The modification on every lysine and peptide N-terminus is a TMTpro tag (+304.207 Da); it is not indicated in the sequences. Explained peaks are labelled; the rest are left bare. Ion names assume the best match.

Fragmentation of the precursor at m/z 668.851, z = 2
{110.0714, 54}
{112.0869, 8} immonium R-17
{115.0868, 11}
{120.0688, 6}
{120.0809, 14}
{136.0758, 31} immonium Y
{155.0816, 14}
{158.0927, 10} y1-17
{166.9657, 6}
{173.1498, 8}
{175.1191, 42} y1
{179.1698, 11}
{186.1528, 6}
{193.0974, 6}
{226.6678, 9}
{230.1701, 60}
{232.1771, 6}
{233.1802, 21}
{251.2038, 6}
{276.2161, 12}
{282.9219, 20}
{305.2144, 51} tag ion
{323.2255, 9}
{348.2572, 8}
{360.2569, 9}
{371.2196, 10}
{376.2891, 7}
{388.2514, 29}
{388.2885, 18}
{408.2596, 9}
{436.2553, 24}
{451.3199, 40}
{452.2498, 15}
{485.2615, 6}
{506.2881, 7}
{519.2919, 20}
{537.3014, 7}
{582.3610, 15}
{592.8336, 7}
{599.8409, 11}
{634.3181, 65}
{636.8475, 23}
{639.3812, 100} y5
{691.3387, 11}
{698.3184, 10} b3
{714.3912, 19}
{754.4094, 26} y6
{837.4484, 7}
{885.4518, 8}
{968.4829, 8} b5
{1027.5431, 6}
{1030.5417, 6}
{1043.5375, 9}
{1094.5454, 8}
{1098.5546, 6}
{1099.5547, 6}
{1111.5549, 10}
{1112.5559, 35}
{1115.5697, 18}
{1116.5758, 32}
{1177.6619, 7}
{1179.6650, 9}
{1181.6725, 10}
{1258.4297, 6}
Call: DYDRNPPR, possible, 50% or M(+15.99)AAGAGAGSAPR, unlikely, 5%

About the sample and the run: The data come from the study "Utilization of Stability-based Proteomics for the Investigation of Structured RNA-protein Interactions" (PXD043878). The sample material stems from Homo sapiens. Sample details: strain: LNCaP; material: nuclear lysate. For digestion, trypsin was used. For these measurements the instrument was Orbitrap Exploris 480 and fragmentation was done by HCD.